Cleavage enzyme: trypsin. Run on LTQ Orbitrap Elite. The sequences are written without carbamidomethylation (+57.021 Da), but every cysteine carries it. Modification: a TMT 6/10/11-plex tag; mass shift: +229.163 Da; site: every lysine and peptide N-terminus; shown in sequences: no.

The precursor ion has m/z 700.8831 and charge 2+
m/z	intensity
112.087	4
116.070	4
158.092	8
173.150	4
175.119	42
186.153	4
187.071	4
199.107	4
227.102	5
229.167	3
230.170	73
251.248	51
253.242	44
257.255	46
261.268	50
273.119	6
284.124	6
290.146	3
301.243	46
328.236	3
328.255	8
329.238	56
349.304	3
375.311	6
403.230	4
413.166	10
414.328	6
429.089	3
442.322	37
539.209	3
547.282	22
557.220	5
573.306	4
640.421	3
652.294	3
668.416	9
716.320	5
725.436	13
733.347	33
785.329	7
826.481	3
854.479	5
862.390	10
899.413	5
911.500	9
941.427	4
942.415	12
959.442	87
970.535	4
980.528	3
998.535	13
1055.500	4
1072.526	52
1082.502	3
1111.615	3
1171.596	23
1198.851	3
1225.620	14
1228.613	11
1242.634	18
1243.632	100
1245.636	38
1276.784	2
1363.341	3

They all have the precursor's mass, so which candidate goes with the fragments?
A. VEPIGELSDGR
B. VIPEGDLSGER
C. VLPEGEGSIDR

Result: C, VLPEGEGSIDR.

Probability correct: 99%
Labelled peaks: 175.119: y1 | 290.146: y2 | 403.230: y3 | 547.282: y5 | 733.347: y7 | 862.390: y8 | 959.442: y9 | 1072.526: y10 | 329.238: b1 | 442.322: b2 | 668.416: b4 | 725.436: b5 | 854.479: b6 | 911.500: b7 | 998.535: b8 | 1111.615: b9 | 158.092: y1-NH3 | 273.119: y2-NH3 | 716.320: y7-NH3 | 941.427: y9-H2O | 942.415: y9-NH3 | 1055.500: y10-NH3 | 980.528: b8-H2O | 301.243: a1 | 414.328: a2 | 640.421: a4 | 826.481: a6 | 970.535: a8 | 187.071: int. EG | 199.107: int. PE-CO | 227.102: int. PE | 284.124: int. PEG | 413.166: int. PEGE | 557.220: int. PEGEGS | 112.087: immonium R-NH3 | 230.170: tag ion